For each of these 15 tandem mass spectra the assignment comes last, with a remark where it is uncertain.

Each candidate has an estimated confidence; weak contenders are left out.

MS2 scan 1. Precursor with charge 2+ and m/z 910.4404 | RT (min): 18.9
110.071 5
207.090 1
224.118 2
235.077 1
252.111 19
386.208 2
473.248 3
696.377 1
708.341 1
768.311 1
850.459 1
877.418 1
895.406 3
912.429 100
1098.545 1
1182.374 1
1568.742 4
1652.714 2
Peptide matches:
1. HNPSSGQNFQHLSPNR, 60%
2. other, 40%
Matched peaks: 110.07 -> immonium H, 224.12 -> a2, 252.11 -> b2, 386.21 -> y3, 473.25 -> y4, 1568.74 -> y14

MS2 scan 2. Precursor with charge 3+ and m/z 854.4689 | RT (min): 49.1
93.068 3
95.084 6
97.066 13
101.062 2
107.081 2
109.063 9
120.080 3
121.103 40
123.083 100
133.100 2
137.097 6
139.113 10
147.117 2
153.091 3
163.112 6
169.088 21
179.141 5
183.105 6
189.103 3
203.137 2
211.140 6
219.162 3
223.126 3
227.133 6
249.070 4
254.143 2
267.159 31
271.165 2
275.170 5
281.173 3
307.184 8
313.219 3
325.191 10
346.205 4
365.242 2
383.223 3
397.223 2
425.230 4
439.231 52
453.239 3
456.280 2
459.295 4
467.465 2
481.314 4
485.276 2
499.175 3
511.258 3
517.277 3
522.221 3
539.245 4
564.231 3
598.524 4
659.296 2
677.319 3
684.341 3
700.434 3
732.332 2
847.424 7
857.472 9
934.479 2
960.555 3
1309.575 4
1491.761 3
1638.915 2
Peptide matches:
1. GTLM[+31.9898]ELGISPIVTSGLIM[+15.9949]QLLAGAK, 40%
2. other, 60%
Matched peaks: 275.17 -> y3, 346.21 -> y4, 459.30 -> y5, 564.23 -> b5, 659.30 -> b6-H2O, 677.32 -> b6, 700.43 -> y7, 847.42 -> b8, 960.56 -> y9

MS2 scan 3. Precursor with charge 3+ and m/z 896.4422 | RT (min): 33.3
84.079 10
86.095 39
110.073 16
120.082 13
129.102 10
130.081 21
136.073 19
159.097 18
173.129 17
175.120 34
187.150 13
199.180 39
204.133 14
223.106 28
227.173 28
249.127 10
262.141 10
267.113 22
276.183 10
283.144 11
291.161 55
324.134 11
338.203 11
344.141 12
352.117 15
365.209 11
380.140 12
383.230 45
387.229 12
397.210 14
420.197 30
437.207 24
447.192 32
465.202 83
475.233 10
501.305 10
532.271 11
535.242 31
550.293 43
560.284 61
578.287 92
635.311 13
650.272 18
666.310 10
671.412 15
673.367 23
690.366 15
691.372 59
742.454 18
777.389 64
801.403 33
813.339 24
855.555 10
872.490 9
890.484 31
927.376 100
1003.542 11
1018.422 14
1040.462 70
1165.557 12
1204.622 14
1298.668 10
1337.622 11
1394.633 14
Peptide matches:
1. ILC[+47.9847]SIILSHHQGPSIINYDDESGK, 85%
2. other, 15%
Matched peaks: 86.10 -> immonium L/I, 110.07 -> immonium H, 129.10 -> y1-H2O, 136.07 -> immonium Y, 199.18 -> a2, 204.13 -> y2, 227.17 -> b2, 291.16 -> y3, 352.12 -> internal LC[+47.9847]S, 420.20 -> internal HQGP, 437.21 -> a4, 447.19 -> b4-H2O, 465.20 -> b4, 535.24 -> y5, 550.29 -> a5, 560.28 -> b5-H2O, 578.29 -> b5, 650.27 -> y6, 673.37 -> b6-H2O, 691.37 -> b6, 813.34 -> y7, 927.38 -> y8, 1040.46 -> y9, 1337.62 -> y12, 1394.63 -> y13

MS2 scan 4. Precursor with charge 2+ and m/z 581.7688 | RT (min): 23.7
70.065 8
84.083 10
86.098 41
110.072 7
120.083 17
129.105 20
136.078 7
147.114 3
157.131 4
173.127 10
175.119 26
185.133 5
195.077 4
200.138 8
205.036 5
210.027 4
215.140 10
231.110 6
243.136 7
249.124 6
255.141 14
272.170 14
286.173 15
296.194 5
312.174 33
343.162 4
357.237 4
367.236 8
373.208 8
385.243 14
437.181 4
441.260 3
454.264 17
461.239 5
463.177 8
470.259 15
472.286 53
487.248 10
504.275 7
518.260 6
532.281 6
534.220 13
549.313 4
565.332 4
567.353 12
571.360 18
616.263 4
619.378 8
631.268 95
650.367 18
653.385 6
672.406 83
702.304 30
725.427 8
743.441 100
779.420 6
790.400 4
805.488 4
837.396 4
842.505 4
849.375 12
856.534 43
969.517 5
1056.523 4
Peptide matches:
1. ALEFAPAC[+47.9847]HR, 90%
Matched peaks: 70.07 -> immonium P, 86.10 -> immonium L/I, 110.07 -> immonium H, 120.08 -> immonium F, 175.12 -> y1, 185.13 -> b2, 286.17 -> a3, 461.24 -> b4, 463.18 -> y3, 532.28 -> b5, 534.22 -> y4, 631.27 -> y5, 702.30 -> y6, 849.38 -> y7

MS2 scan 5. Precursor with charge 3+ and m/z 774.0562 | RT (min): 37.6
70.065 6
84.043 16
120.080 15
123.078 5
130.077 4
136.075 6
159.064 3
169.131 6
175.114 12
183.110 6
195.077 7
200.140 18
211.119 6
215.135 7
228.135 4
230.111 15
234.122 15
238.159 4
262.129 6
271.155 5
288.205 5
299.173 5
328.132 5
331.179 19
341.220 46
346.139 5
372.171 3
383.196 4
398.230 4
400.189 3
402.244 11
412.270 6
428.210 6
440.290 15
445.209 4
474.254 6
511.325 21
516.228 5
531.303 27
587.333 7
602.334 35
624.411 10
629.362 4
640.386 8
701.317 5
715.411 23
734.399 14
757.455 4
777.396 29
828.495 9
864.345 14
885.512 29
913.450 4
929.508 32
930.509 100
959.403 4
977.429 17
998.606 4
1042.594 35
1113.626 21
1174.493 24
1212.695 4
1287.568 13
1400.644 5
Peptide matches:
1. TQTSDPAM[+31.9898]LPTM[+15.9949]IGLLAEAGVR, 40%
2. other, 60%
Matched peaks: 70.07 -> immonium P, 84.04 -> immonium E-H2O, 228.14 -> internal AGV, 230.11 -> b2, 400.19 -> b4-H2O, 402.24 -> y4, 602.33 -> y6, 701.32 -> b7, 715.41 -> y7, 828.50 -> y8, 864.35 -> b8, 885.51 -> y9, 959.40 -> b9-H2O, 977.43 -> b9, 998.61 -> y10

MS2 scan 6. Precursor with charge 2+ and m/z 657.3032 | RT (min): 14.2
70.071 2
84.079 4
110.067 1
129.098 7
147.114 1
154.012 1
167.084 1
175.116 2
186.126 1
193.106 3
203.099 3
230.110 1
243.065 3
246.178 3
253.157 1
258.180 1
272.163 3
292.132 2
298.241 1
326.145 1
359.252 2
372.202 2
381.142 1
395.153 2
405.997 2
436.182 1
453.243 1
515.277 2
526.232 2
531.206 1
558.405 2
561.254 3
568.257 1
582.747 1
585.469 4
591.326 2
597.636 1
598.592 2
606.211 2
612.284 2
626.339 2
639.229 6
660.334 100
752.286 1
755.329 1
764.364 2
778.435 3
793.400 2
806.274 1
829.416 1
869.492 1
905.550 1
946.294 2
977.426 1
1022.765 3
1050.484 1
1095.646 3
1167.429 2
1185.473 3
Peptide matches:
1. KM[+31.9898]DETDASSAVK, 40%
2. other, 60%
Matched peaks: 147.11 -> y1, 246.18 -> y2, 292.13 -> b2, 752.29 -> b6, 806.27 -> b7-NH3, 1185.47 -> y11

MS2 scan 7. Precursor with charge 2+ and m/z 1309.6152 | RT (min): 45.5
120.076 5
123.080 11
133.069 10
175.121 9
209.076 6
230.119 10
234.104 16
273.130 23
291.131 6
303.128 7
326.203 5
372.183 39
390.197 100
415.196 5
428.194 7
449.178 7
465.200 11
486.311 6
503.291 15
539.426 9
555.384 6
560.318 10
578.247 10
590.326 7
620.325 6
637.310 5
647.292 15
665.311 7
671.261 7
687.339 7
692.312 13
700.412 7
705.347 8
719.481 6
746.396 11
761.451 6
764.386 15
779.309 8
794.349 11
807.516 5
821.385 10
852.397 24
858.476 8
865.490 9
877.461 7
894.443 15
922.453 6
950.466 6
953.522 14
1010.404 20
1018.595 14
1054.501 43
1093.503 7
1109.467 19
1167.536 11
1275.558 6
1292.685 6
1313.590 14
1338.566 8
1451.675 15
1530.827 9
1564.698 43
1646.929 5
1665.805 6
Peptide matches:
1. YREEDTSEVNDIITTFDSIVGTN, 99%
Matched peaks: 234.10 -> y2, 291.13 -> y3, 372.18 -> y4-H2O, 390.20 -> y4, 503.29 -> y5, 578.25 -> b4, 590.33 -> y6, 687.34 -> y7-H2O, 705.35 -> y7, 852.40 -> y8, 1010.40 -> b8, 1054.50 -> y10, 1109.47 -> b9, 1338.57 -> b11, 1564.70 -> b13

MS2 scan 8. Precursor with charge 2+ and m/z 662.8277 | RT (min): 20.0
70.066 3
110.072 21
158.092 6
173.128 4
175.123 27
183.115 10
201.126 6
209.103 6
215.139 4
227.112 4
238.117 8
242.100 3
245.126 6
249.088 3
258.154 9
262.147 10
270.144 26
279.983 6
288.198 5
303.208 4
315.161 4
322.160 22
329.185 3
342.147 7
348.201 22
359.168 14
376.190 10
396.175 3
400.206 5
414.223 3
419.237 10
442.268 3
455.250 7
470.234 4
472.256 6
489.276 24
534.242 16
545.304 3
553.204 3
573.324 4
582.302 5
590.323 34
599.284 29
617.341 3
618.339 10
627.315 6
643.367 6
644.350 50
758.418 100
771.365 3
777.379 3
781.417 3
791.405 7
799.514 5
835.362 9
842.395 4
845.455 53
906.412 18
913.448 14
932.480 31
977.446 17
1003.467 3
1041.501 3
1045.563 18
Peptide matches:
1. PLHAATAEPDM[+15.9949]R, 50%
2. other, 50%
Matched peaks: 70.07 -> immonium P, 110.07 -> immonium H, 158.09 -> y1-NH3, 322.16 -> y2, 348.20 -> b3, 419.24 -> b4, 470.23 -> y4-CH4SO, 534.24 -> y4, 573.32 -> b6-H2O, 644.35 -> b7-H2O, 771.37 -> y7-CH4SO, 791.41 -> b8, 835.36 -> y7, 842.40 -> y8-CH4SO, 906.41 -> y8, 977.45 -> y9, 1003.47 -> b10

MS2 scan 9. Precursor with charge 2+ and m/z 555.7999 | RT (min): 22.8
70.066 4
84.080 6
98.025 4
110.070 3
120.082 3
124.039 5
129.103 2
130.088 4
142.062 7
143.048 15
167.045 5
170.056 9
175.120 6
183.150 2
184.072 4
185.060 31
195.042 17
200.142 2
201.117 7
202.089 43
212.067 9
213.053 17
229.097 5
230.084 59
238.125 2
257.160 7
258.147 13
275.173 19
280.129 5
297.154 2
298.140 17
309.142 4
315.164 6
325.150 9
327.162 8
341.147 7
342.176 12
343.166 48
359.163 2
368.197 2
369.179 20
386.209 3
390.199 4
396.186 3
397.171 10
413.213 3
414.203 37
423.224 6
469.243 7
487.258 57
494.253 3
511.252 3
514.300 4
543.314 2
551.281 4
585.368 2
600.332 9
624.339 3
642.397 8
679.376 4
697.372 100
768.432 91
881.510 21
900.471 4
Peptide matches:
1. NN[+0.9840]LAPLPDQK, 55%
2. N[+0.9840]NLAPLPDQK, 45%
Matched peaks for the leading candidate: 70.07 -> immonium P, 84.08 -> immonium K-NH3, 129.10 -> y1-H2O, 130.09 -> y1-NH3, 212.07 -> b2-H2O, 213.05 -> b2-NH3, 258.15 -> y2-NH3, 275.17 -> y2, 315.16 -> a3, 325.15 -> b3-H2O, 341.15 -> internal PDQ, 343.17 -> b3, 386.21 -> a4, 390.20 -> y3, 396.19 -> b4-H2O, 397.17 -> b4-NH3, 414.20 -> b4, 423.22 -> internal PLPD, 469.24 -> y4-H2O, 487.26 -> y4, 511.25 -> b5, 600.33 -> y5, 624.34 -> b6, 679.38 -> y6-H2O, 768.43 -> y7, 881.51 -> y8

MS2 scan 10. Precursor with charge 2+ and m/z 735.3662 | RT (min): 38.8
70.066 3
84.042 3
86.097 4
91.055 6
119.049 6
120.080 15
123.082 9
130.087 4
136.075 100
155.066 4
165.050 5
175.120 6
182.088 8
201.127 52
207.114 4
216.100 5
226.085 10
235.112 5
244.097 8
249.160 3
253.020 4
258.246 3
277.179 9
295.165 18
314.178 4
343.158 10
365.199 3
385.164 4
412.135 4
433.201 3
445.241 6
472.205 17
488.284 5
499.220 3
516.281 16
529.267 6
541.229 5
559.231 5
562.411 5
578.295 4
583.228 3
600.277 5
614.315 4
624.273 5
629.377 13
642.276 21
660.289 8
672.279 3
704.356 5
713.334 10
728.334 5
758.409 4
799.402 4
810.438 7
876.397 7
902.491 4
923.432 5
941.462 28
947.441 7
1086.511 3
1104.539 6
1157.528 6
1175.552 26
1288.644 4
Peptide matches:
1. DINESTPLAYALY, 99%
Matched peaks: 70.07 -> immonium P, 86.10 -> immonium L/I, 136.08 -> immonium Y, 201.13 -> a2, 295.17 -> y2, 343.16 -> b3, 472.21 -> b4, 516.28 -> internal PLAYA, 529.27 -> y4, 541.23 -> b5-H2O, 559.23 -> b5, 642.28 -> b6-H2O, 660.29 -> b6, 810.44 -> y7, 923.43 -> b9-H2O, 941.46 -> b9, 1086.51 -> b10-H2O, 1104.54 -> b10, 1157.53 -> b11-H2O, 1175.55 -> b11, 1288.64 -> b12

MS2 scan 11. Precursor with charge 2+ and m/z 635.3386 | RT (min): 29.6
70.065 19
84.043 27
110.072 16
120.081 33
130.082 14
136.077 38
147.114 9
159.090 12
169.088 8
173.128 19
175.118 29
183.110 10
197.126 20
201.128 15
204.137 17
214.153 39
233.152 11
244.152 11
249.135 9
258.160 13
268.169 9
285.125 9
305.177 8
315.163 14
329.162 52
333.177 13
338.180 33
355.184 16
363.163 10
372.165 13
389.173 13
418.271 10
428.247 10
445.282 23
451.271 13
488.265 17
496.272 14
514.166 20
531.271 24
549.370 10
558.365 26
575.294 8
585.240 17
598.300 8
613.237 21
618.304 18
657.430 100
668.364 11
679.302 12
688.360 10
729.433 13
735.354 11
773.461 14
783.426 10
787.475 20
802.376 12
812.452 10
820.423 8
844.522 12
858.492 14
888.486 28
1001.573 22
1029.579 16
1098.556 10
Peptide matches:
1. AYQC[+47.9847]VVLLQGK, 90%
Matched peaks: 136.08 -> immonium Y, 147.11 -> y1, 204.14 -> y2, 445.28 -> y4, 514.17 -> b4, 558.37 -> y5, 585.24 -> a5, 613.24 -> b5, 657.43 -> y6

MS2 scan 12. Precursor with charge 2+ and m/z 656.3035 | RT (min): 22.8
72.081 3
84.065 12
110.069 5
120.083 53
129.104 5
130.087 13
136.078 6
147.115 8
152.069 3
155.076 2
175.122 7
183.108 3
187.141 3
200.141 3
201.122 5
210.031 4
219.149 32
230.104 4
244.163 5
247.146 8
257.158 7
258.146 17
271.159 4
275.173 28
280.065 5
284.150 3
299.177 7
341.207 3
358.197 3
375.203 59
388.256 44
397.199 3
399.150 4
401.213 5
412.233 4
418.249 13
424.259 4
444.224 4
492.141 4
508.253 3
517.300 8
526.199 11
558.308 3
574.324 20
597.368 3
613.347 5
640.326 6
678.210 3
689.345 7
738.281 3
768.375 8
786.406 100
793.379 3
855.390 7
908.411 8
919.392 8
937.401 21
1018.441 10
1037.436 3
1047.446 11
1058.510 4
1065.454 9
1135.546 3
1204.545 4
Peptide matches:
1. FVQC[+47.9847]PDGELQK, 90%
Matched peaks: 72.08 -> immonium V, 120.08 -> immonium F, 129.10 -> y1-H2O, 130.09 -> y1-NH3, 147.12 -> y1, 219.15 -> a2, 247.15 -> b2, 258.15 -> y2-NH3, 275.17 -> y2, 375.20 -> b3, 388.26 -> y3, 492.14 -> internal QC[+47.9847]PD, 517.30 -> y4, 526.20 -> b4, 574.32 -> y5, 689.35 -> y6, 738.28 -> b6, 786.41 -> y7, 919.39 -> y8-H2O, 937.40 -> y8, 1037.44 -> b9, 1047.45 -> y9-H2O, 1065.45 -> y9

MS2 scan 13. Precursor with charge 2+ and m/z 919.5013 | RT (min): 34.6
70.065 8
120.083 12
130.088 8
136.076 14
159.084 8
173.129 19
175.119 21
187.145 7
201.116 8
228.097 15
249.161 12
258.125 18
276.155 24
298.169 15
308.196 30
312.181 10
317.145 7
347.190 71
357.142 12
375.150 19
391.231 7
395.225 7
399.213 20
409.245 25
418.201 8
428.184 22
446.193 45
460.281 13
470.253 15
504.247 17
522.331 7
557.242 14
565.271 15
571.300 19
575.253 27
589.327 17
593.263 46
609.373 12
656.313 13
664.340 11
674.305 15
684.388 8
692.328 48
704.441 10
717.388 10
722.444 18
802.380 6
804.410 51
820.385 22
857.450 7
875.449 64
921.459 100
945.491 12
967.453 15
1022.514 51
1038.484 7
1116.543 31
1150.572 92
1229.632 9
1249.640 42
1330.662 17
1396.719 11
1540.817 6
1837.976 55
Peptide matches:
1. SLPPITLGNNFLTASHR, 99%
Matched peaks: 70.07 -> immonium P, 120.08 -> immonium F, 173.13 -> a2, 175.12 -> y1, 312.18 -> y2, 395.23 -> b4, 399.21 -> y3, 470.25 -> y4, 571.30 -> y5, 684.39 -> y6, 704.44 -> b7-H2O, 722.44 -> b7, 945.49 -> y8, 1116.54 -> y10, 1229.63 -> y11, 1330.66 -> y12, 1540.82 -> y14

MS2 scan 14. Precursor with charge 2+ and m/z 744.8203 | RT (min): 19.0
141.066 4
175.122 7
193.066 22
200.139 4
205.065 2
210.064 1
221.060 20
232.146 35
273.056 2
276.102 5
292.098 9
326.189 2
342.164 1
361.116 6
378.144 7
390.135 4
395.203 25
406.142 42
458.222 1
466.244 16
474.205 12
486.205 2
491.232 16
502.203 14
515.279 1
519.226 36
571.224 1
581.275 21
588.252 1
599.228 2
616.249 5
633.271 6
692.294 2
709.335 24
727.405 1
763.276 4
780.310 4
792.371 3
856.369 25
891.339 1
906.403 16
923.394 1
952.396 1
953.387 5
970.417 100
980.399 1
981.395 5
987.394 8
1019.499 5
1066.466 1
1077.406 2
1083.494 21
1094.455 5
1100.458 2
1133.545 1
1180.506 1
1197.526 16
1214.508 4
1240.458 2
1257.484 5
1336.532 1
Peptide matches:
1. M[+31.9898]GANINM[+15.9949]QDAYGR, 85%
2. other, 15%
Matched peaks: 175.12 -> y1, 193.07 -> a2, 221.06 -> b2, 232.15 -> y2, 276.10 -> internal M[+15.9949]Q, 292.10 -> b3, 378.14 -> a4, 395.20 -> y3, 406.14 -> b4, 466.24 -> y4, 491.23 -> a5, 502.20 -> b5-NH3, 519.23 -> b5, 581.28 -> y5, 616.25 -> b6-NH3, 633.27 -> b6, 692.29 -> y6-NH3, 709.34 -> y6, 763.28 -> b7-NH3, 780.31 -> b7, 792.37 -> y7-CH4SO, 856.37 -> y7, 891.34 -> b8-NH3, 952.40 -> y8-H2O, 953.39 -> y8-NH3, 970.42 -> y8, 1019.50 -> y9-CH4SO, 1066.47 -> y9-NH3, 1077.41 -> b10-NH3, 1083.49 -> y9, 1133.55 -> y10-CH4SO, 1180.51 -> y10-NH3, 1197.53 -> y10, 1240.46 -> b11-NH3, 1257.48 -> b11

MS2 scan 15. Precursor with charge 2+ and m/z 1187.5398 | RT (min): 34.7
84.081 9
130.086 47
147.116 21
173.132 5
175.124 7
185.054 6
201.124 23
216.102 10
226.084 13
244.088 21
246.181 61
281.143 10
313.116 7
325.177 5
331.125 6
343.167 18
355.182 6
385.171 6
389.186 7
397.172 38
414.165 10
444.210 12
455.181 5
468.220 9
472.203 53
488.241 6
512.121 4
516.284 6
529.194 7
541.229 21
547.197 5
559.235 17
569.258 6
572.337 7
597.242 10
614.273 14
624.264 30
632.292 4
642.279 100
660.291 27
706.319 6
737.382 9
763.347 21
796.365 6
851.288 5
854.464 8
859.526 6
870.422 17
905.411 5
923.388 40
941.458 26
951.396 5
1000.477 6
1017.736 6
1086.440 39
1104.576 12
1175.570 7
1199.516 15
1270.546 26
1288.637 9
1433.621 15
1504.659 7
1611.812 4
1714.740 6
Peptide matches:
1. DINESTPLAYALYC[+57.0215]GHTAC[+47.9847]VK, 90%
Matched peaks: 84.08 -> immonium K-NH3, 130.09 -> y1-NH3, 147.12 -> y1, 201.12 -> a2, 246.18 -> y2, 313.12 -> internal NES-H2O, 331.13 -> internal NES, 343.17 -> b3, 397.17 -> y3, 444.21 -> a4, 455.18 -> b4-NH3, 468.22 -> y4, 472.20 -> b4, 516.28 -> internal PLAYA, 541.23 -> b5-H2O, 559.24 -> b5, 569.26 -> y5, 632.29 -> a6, 642.28 -> b6-H2O, 660.29 -> b6, 706.32 -> y6, 763.35 -> y7, 870.42 -> b8, 923.39 -> y8, 941.46 -> b9, 1086.44 -> y9, 1175.57 -> b11, 1199.52 -> y10, 1270.55 -> y11, 1288.64 -> b12, 1433.62 -> y12, 1504.66 -> y13

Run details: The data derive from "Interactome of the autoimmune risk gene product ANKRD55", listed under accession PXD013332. This sample is of Homo sapiens origin. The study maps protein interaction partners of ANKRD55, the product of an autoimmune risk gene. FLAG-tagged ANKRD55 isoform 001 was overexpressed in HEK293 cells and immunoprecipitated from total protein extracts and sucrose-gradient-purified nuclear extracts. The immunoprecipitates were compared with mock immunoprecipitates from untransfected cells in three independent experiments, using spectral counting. Conditions of this sample: strain: HEK293; material: cells; genotype: overexpression of FLAG-ANKRD55 isoform 001; extract: total protein extract, FLAG immunoprecipitate; method: nanoLC-MS/MS, LTQ Orbitrap XL, DDA CID. Cleavage enzyme: trypsin. MS/MS fragmentation: CID.